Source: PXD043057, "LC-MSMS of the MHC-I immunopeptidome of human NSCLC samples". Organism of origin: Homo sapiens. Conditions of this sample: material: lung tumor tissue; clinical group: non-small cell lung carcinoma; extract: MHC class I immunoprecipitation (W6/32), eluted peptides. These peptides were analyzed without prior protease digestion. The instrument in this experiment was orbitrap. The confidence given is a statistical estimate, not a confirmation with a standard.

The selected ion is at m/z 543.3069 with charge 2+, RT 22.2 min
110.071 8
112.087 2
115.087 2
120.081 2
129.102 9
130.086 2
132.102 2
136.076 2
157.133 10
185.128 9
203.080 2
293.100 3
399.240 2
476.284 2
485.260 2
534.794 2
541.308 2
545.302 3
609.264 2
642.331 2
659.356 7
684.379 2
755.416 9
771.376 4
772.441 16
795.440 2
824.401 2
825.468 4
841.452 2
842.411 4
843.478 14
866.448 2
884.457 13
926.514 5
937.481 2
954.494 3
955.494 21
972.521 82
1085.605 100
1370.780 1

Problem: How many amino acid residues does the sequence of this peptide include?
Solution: 9 residues in total.

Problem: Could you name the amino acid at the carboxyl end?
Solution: Leucine or isoleucine, symbol L/I.

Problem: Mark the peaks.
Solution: 132.102 = y1, 545.302 = y4, 772.441 = y6, 972.521 = y8, 185.128 = b2, 541.308 = b5, 825.468 = b7, 684.379 = y5-NH3, 755.416 = y6-NH3, 884.457 = y7-NH3, 955.494 = y8-NH3, 937.481 = b8-NH3, 157.133 = a2, 534.794 = p-NH3++, 1085.605 = p, 112.087 = imm. R-NH3

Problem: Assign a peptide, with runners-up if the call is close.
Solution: LAEARQREL [near certain]

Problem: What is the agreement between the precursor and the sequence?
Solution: The expected m/z is 543.3067, making the error +0.3 ppm.

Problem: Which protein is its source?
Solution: Harmonin (USH1C, Q9Y6N9), residues 304 to 312.